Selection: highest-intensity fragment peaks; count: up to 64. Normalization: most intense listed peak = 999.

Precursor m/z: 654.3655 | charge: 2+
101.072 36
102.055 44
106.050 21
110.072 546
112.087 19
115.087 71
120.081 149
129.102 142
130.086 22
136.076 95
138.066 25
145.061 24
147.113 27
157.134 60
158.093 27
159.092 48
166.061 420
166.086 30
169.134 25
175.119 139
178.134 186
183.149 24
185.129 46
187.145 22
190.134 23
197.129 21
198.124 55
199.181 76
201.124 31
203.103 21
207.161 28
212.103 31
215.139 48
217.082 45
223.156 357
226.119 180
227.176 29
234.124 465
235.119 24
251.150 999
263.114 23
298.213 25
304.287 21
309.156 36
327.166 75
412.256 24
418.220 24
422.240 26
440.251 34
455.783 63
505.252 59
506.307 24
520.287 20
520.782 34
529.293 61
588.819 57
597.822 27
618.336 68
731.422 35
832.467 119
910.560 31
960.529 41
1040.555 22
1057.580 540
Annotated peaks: b2 at 251.15 | imm H at 110.07 | y9 at 1057.58 | a2 at 223.16 | internal PQ at 226.12 | y1 at 175.12 | y7 at 832.47 | internal II-CO at 199.18 | internal PQT at 327.17 | y5 at 618.34 | y9 2+ at 529.29 | y4 at 505.25 | y10-H2O 2+ at 588.82 | internal PQ-CO at 198.12 | imm W at 159.09 | internal TI at 215.14 | y8 at 960.53 | internal PQT-H2O at 309.16 | imm Q at 101.07 | y6 at 731.42 | y9-NH3 2+ at 520.78 | internal PQTI at 440.25 | internal IS at 201.12 | internal II at 227.18 | y1-NH3 at 158.09 | y10 2+ at 597.82 | y3 at 418.22 | internal HP at 235.12 | internal SG at 145.06 | internal TI-CO at 187.15 | y9-NH3 at 1040.56 | internal TI-H2O at 197.13 | y9-H2O 2+ at 520.29 | imm R-NH3 at 112.09
Interpretation: LHPQTIISGWR (prob. 99%)
PTMs: none | Theoretical neutral mass: 1306.7146 Da | Error: +1.4 ppm | Cleavages seen: 9 of 10 | Precursor neutral mass: 1306.716 Da

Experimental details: Species: Macrostomum lignano. Recorded for this sample: strain: DV1. The peptides come from proteins digested with trypsin. Fragmentation by HCD; spectra measured on Q Exactive.